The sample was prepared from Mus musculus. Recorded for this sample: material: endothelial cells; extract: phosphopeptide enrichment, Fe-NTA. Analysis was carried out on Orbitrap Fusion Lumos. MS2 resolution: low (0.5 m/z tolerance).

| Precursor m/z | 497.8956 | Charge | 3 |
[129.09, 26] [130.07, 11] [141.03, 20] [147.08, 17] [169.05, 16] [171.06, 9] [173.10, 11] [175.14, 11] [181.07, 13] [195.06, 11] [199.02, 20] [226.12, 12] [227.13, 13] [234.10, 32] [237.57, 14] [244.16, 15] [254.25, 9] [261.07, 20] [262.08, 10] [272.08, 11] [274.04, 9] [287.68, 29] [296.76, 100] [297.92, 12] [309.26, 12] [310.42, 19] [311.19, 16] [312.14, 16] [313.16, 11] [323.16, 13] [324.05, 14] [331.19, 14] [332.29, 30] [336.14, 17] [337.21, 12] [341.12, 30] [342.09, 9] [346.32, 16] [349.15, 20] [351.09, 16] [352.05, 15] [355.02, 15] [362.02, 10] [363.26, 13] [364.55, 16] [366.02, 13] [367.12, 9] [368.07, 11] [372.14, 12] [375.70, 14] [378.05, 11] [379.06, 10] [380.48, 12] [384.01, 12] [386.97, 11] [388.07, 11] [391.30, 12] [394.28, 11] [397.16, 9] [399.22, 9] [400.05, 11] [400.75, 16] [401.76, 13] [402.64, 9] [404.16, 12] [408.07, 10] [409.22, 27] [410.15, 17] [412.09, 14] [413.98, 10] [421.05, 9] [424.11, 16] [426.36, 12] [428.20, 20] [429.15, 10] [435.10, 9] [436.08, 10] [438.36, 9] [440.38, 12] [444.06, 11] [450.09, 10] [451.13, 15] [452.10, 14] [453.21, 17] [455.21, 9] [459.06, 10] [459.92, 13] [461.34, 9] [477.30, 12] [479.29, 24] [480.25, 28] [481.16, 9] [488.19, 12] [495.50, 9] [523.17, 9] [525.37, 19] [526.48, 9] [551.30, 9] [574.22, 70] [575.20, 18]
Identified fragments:
147.08 → y1 +K
234.10 → y2 +S
349.15 → y3 +D
574.22 → y5 +PQ
169.05 → b2 +AP
341.12 → b4 +TA
525.37 → b6 +AL
141.03 → a2
575.20 → y5 iso1
Assignment: APTAALS[+79.9663]PEPQDSK
ID confidence: 95%
Competing matches: none
Modified residues: phosphorylation on S7
Backbone bonds with an ion: 7 of 13
Neutral mass: 1490.665 Da
Residues the ladder does not order: A1-P2, T3-A4, A5-L6, S7-E9, P10-Q11